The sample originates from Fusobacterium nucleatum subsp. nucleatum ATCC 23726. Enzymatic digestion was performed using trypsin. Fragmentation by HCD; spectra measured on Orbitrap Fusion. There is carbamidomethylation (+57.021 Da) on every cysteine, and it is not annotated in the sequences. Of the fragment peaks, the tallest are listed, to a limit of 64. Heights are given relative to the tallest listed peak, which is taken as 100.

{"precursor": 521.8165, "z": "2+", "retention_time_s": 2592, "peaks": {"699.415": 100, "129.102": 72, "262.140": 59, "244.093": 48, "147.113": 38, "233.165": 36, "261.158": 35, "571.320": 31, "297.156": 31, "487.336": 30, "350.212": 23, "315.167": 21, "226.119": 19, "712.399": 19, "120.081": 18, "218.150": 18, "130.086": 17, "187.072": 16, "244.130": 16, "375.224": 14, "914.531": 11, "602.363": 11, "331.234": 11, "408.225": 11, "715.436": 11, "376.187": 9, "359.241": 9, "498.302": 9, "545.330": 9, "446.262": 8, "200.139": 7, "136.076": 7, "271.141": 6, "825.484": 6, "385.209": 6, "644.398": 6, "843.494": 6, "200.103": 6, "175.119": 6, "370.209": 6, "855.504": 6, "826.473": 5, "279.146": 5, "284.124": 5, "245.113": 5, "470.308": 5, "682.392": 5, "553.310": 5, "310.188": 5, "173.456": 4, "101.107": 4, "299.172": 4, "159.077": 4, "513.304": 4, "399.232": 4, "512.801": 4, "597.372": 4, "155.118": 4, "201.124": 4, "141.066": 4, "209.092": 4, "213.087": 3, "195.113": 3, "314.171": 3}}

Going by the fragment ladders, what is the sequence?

The 2+ precursor at m/z 521.8165 corresponds to a neutral mass of 1041.618 Da.

y series read C-terminus first; origin at water plus a proton (19.018):
y1 147.113: +128.095 = K
y2 218.150: +71.037 = A
y3 331.234: +113.084 = L/I
y4 446.262: +115.028 = D
y5 545.330: +99.068 = V
y6 644.398: +99.068 = V
y7 715.436: +71.038 = A
y8 843.494: +128.058 = Q
y9 914.531: +71.037 = A
Subtracting the last y ion from MH+: 128.09 = K

b ladder (N-terminus first), start = proton (1.007):
b2 200.139: +199.132 = tentatively A + K, order unknown
b4 399.232: +199.093 = tentatively A + Q, order unknown
b5 498.302: +99.070 = V
b6 597.372: +99.070 = V
b7 712.399: +115.027 = D
b8 825.484: +113.085 = L/I
From the last b ion to the whole peptide (MH+, less water): 199.13 = tentatively A + K, order unknown

KAQAVVDIAK is the matched peptide, and its calculated mass is 1041.618 Da. Caveat: nothing in these steps tells L from I.

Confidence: 99%
Fragment assignments: 147.113 y1 | 218.150 y2 | 331.234 y3 | 446.262 y4 | 545.330 y5 | 644.398 y6 | 715.436 y7 | 843.494 y8 | 914.531 y9 | 200.139 b2 | 399.232 b4 | 498.302 b5 | 597.372 b6 | 712.399 b7 | 825.484 b8 | 129.102 y1-H2O | 130.086 y1-NH3 | 201.124 y2-NH3 | 826.473 y8-NH3 | 310.188 b3-H2O | 101.107 a1 | 470.308 a5 | 513.304 parent-NH3 2+ | 271.141 int(AQA) | 299.172 int(QAV) | 314.171 int(VVD) | 370.209 int(AQAV) | 385.209 int(AVVD)